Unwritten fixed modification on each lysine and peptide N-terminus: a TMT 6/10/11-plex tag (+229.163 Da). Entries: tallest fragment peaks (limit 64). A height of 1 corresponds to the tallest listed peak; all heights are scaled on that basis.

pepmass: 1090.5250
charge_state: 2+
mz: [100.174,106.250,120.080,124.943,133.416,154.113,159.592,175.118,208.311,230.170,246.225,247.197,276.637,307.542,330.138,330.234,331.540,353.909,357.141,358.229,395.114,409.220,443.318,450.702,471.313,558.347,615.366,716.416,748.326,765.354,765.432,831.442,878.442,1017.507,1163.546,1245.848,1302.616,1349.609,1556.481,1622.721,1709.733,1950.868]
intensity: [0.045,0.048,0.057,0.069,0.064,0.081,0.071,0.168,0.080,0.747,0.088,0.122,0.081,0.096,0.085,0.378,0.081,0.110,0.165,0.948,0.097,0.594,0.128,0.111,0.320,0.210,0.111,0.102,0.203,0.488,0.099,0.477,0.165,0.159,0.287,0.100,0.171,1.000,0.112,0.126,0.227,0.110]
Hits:
1. QISGTDGEGNNLPSGDFSR (confidence 99%)
Mods: only the fixed ones | Molecular formula: C87[13C]4H143N26[15N]O35 | Backbone bonds with an ion: 11 of 18 | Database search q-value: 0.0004 | Precursor neutral mass: 2179.035 Da
Annotated peaks: y1 at 175.118 | y3 at 409.220 | y7 at 765.354 | y8 at 878.442 | y11 at 1163.546 | y13 at 1349.609 | y16 at 1622.721 | y17 at 1709.733 | b1 at 358.229 | b2 at 471.313 | b3 at 558.347 | b4 at 615.366 | b5 at 716.416 | b6 at 831.442 | b8 at 1017.507 | b11 at 1302.616 | y7-NH3 at 748.326 | a1 at 330.234 | a2 at 443.318 | int PSGD at 357.141 | imm F at 120.080 | intact tag at 230.170

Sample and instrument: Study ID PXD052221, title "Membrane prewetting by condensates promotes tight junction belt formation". The sample comes from Canis lupus familiaris. Conditions of this sample: strain: MDCK-II. Protease used: trypsin. Recorded on Orbitrap Fusion Lumos.